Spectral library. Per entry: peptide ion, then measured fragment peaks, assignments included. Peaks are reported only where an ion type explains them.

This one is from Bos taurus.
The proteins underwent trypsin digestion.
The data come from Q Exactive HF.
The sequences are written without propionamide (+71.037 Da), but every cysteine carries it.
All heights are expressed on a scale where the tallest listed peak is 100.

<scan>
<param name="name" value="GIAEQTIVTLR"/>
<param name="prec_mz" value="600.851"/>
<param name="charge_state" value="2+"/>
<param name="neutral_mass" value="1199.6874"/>
<productMz>143.118 171.113 86.097 702.448 830.509 488.317 201.087 187.144 389.251 1030.586 175.118 959.553 242.149 101.071 215.139 197.129 406.754 84.045 102.055 813.484 258.109 173.092 201.123 183.113 329.143</productMz>
<rel_int>100 79 76 67 62 58 44 42 40 38 35 30 30 21 19 18 15 15 14 14 12 11 10 9 9</rel_int>
<ann>"a2" "b2" "L/I immonium" "y6" "y7" "y4" "int(AE)" "int(TI-28)" "y3" "y9" "y1" "y8" "b3" "Q immonium" "int(TI)" "int(TI-18)" "y7-18^2" "E-18 immonium" "E immonium" "y7-17" "int(EQ)" "int(AE-28)" "int(VT)" "int(VT-18)" "int(AEQ)"</ann>
</scan>
Probability correct: 0.99

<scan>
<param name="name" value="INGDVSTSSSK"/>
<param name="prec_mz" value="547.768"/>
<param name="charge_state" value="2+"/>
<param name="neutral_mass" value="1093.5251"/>
<productMz>86.097 867.404 129.102 84.081 596.289 228.135 321.177 147.113 981.452</productMz>
<rel_int>100 25 24 24 22 16 16 16 14</rel_int>
<ann>"L/I immonium" "y9" "y1-18" "K-17 immonium" "y6" "b2" "y3" "y1" "y10"</ann>
</scan>
Probability correct: 0.99

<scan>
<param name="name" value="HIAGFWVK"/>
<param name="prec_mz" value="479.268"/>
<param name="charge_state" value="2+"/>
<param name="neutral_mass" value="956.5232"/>
<productMz>110.071 223.155 120.081 86.097 72.081 147.113 129.102 251.150 84.081 130.086 707.387 159.092 246.181 712.355 526.276 820.470 462.213 304.176</productMz>
<rel_int>100 84 76 60 58 57 44 42 38 33 31 31 26 21 18 15 13 6</rel_int>
<ann>"H immonium" "a2" "F immonium" "L/I immonium" "V immonium" "y1" "y1-18" "b2" "K-17 immonium" "y1-17" "y6" "W immonium" "y2" "b6" "b5" "y7" "int(AGFW)" "b3-18"</ann>
</scan>
Probability correct: 0.99

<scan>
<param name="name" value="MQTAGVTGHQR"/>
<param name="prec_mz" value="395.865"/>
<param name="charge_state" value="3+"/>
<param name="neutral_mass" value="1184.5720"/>
<productMz>104.053 598.304 497.258 754.392 299.656 175.118 230.114 377.700 413.218 518.765 260.105 84.045 258.144 243.080 303.176 101.071</productMz>
<rel_int>100 63 34 34 29 23 23 21 16 16 15 14 13 13 12 12</rel_int>
<ann>"M immonium" "y5" "y4" "y7" "y5^2" "y1" "int(TAG)" "y7^2" "y8^2" "y10-18^2" "b2" "Q-17 immonium" "int(GVT)" "b2-17" "y2" "Q immonium"</ann>
</scan>
Probability correct: 0.99